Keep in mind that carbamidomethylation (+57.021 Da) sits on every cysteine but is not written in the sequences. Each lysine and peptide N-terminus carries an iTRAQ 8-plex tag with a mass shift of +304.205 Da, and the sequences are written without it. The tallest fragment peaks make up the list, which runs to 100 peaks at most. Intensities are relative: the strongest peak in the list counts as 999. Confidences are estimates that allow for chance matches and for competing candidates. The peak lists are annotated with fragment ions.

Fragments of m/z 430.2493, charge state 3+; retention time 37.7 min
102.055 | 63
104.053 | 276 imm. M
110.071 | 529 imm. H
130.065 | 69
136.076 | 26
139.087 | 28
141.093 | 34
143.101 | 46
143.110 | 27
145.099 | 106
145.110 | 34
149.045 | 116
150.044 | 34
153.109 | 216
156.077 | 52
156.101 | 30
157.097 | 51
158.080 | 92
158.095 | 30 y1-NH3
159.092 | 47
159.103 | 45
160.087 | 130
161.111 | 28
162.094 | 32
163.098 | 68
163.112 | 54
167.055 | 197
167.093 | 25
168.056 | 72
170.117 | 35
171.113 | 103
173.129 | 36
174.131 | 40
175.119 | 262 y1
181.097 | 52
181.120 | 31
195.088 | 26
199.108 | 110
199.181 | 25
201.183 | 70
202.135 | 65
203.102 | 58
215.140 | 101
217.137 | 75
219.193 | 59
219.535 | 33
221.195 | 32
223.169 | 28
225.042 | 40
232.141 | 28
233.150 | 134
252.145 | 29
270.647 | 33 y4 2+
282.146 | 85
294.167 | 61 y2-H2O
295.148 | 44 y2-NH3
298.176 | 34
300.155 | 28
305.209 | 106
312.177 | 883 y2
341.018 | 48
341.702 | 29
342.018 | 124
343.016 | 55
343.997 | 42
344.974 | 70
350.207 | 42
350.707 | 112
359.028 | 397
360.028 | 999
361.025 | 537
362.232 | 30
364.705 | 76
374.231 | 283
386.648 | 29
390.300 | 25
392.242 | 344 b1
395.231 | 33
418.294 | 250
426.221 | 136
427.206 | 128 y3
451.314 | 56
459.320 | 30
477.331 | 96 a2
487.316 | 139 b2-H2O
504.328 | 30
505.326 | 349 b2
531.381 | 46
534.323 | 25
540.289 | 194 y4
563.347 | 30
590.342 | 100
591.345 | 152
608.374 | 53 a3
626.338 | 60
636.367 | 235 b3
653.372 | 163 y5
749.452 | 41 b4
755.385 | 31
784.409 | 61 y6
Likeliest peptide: SLMLLDHR [very high]
Mods: only the fixed ones; Elemental formula: C49[13C]7H97N16[15N]O15S; Error: -1.2 ppm; Explained intensity: 36%; Bond coverage: 7 of 7; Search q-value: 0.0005; Species: Penaeus vannamei; Measured neutral mass: 1287.726 Da; Residues whose order the peaks leave open: none

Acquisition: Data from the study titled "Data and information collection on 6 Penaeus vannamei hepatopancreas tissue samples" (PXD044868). The biological source of the sample is Penaeus vannamei. Experimental condition: material: hepatopancreas; treatment: white spot syndrome virus infection; time: 12 h post infection. Proteolysis: trypsin. Instrument | Q Exactive HF.